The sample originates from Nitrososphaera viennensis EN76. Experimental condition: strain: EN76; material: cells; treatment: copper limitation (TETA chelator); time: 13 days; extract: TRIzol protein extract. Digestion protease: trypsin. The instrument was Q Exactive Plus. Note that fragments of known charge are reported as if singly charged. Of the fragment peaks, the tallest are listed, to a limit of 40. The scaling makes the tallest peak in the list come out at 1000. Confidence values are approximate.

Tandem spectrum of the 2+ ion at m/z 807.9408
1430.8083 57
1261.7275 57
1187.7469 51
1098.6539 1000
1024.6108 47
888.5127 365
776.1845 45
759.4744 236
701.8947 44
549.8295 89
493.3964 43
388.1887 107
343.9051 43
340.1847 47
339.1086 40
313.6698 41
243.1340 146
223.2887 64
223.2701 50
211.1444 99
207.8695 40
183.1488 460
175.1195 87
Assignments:
175.1195  y1 +R
759.4744  y7
888.5127  y8 +E
1098.6539  y10 +PI
549.8295  y10++
388.1887  b3 +[-17.0265]-QYL
183.1488  int(PI-CO)
211.1444  int(PI)
243.1340  int(LE)
340.1847  int(LEP)
Match: [-17.0265]-QYLEPIESSILAIR 0.90
Mods: cyclisation to pyroglutamate on the N-terminus; Theoretical neutral mass: 1613.8665 Da; Precursor mass error: +0.4 ppm; Share of listed intensity explained: 81%; Bonds covered: 5 of 13; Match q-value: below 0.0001; Protein match: DUF3108 domain-containing protein (NVIE_027780, A0A060HPJ0); Precursor neutral mass: 1613.867 Da; Order not fixed by the main ion series: Q1-L3, P5-I6, S8-I13